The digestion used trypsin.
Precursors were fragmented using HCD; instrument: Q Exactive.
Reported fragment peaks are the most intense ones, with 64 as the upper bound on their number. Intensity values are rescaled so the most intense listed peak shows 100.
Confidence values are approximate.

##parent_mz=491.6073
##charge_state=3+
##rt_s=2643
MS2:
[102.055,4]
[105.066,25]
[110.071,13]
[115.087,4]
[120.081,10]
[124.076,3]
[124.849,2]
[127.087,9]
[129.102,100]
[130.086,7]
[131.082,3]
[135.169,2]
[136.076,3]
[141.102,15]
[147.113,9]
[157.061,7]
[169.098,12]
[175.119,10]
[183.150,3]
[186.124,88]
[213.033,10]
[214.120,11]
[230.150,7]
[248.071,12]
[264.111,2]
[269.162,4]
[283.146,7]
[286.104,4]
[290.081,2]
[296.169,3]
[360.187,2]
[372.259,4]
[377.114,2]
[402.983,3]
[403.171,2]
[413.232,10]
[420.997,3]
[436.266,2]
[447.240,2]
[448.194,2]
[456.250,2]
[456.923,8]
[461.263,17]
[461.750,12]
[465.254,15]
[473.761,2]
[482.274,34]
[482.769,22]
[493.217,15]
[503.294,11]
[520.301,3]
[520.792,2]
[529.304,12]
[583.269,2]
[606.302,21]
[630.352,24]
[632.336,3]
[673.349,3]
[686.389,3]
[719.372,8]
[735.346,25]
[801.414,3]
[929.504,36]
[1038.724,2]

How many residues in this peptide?
A total of 13 residues.

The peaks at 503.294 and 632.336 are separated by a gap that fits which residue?
The spacing of 129.042 matches glutamate (E), whose residue mass is 129.043.

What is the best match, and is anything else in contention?
NVTTKPISEAERK, secure

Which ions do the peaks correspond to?
147.113,y1
503.294,y4
632.336,y5
719.372,y6
360.187,y6(2+)
929.504,y8
465.254,y8(2+)
529.304,y9(2+)
630.352,y11(2+)
214.120,b2
129.102,y1-H2O
130.086,y1-NH3
456.250,y8-H2O(2+)
520.301,y9-H2O(2+)
520.792,y9-NH3(2+)
186.124,a2
102.055,Imm-E

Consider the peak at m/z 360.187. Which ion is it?
At m/z 360.187: y6(2+), corresponding to the last 6 residues (SEAERK), charge 2+.

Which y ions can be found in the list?
y1, y4, y5, y6, y8, y9 and y11.

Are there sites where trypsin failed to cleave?
Yes, 1: after R12.

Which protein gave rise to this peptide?
SAP domain-containing protein (TRIADDRAFT_54088, B3RR28, Trichoplax adhaerens), residues 113 to 125.